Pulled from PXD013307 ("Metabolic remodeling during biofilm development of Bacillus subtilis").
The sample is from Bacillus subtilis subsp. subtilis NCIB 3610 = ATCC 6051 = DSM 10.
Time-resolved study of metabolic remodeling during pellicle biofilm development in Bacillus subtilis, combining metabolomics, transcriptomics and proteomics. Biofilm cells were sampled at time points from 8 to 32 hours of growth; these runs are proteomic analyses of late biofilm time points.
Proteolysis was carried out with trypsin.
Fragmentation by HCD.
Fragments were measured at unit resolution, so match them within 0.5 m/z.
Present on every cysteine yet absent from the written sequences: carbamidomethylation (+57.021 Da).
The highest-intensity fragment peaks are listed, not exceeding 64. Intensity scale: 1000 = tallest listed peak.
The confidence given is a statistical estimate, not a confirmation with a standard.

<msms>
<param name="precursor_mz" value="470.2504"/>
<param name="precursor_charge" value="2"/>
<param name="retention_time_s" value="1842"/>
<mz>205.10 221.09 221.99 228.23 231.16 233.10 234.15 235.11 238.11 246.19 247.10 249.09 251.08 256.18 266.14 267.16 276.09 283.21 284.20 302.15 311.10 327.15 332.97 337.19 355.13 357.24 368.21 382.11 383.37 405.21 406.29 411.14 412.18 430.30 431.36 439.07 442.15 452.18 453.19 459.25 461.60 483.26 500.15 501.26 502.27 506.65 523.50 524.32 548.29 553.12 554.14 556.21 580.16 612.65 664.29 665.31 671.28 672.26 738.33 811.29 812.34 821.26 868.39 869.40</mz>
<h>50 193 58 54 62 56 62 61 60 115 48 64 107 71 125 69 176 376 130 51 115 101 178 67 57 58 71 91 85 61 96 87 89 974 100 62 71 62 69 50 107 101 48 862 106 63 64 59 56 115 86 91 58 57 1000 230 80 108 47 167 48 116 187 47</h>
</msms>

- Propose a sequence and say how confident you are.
  AGFYAPSVK, near certain, 99%

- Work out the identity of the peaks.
  246.19 is y(2); 251.08 is y(5)(2+); 276.09 is b(3); 406.29 is y(7)(2+); 411.14 is a(4); 412.18 is y(4)-H2O; 430.30 is y(4); 431.36 is y(4) 13C; 439.07 is b(4); 483.26 is y(5)-H2O; 501.26 is y(5); 502.27 is y(5) 13C; 664.29 is y(6); 665.31 is y(6) 13C; 811.29 is y(7); 812.34 is y(7) 13C; 868.39 is y(8); 869.40 is y(8) 13C